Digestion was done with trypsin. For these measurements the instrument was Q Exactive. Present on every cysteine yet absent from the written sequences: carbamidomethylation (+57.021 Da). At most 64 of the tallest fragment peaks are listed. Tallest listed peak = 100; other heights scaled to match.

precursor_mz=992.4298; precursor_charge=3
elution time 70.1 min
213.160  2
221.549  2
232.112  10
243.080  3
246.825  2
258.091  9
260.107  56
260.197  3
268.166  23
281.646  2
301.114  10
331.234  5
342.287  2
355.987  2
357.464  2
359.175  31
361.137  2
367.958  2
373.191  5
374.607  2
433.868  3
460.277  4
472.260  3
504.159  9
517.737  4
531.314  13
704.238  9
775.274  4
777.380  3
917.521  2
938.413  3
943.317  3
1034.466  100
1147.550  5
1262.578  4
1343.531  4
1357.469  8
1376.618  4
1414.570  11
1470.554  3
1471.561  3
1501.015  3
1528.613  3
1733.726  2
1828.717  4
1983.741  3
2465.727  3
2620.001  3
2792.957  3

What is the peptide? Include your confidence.
VCVLGDASHCDEANANDIPCMDAEALK
Chance of being right: 99%
Lower-ranked matches: nothing close

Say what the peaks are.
{"y9": 1034.47, "b2": 260.11, "b3": 359.18, "y5": 531.31, "b13": 1414.57, "AND internal": 301.11, "a2": 232.11, "PCMD internal": 504.16, "PCMDAE internal": 704.24, "PC internal": 258.09, "y10": 1147.55, "CVL internal": 373.19, "y3": 331.23, "b17": 1828.72, "y4": 460.28, "y9++": 517.74, "b12": 1343.53, "y12": 1376.62, "y11": 1262.58, "y2": 260.20, "b14": 1528.61, "y7": 777.38, "b4": 472.26, "VL internal": 213.16}

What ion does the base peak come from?
The ion y9 accounts for m/z 1034.466: the last 9 residues (PCMDAEALK), charge 1+.

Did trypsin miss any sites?
None were missed.

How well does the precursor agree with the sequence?
Using the theoretical m/z of 992.4261, one obtains an error of +3.7 ppm.